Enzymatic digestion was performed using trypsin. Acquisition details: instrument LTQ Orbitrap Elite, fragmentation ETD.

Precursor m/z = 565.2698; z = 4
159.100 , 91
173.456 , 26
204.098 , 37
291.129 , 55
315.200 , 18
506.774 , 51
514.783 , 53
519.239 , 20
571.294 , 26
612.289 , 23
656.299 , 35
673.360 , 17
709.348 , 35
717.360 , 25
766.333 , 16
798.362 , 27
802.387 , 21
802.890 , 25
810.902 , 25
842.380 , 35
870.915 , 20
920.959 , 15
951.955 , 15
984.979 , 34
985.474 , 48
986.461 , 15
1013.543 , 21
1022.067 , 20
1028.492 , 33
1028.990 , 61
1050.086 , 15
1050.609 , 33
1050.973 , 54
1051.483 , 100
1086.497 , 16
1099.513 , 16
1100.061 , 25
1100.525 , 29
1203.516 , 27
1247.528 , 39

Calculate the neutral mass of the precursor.
Neutral mass: 2257.050 Da; formula: (m/z − 1.00728) × 4.

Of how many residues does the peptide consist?
18 residues.

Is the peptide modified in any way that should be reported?
No, none to report.

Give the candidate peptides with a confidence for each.
ADSEVHWEFEQIQDNVRR, probability 0.99

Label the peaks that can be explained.
159.100: z1, 315.200: z2, 506.774: z8++, 571.294: z9++, 709.348: z11++, 802.387: z12++, 870.915: z13++, 984.979: z15++, 1028.492: z16++, 204.098: c2, 291.129: c3, 519.239: c5, 656.299: c6, 842.380: c7, 1247.528: c10, 1013.543: z8+H, 802.890: z12++ 13C, 985.474: z15++ 13C, 1028.990: z16++ 13C

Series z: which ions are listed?
z1, z2, z8, z9, z11, z12, z13, z15 and z16.

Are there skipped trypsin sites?
1 left uncut: after R17.

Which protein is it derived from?
Solute carrier family 2, facilitated glucose transporter member 6 (Slc2a6, Q3UDF0), residues 238 to 255.

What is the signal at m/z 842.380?
m/z 842.380 corresponds to c7, i.e. the first 7 residues (ADSEVHW), charge 1+.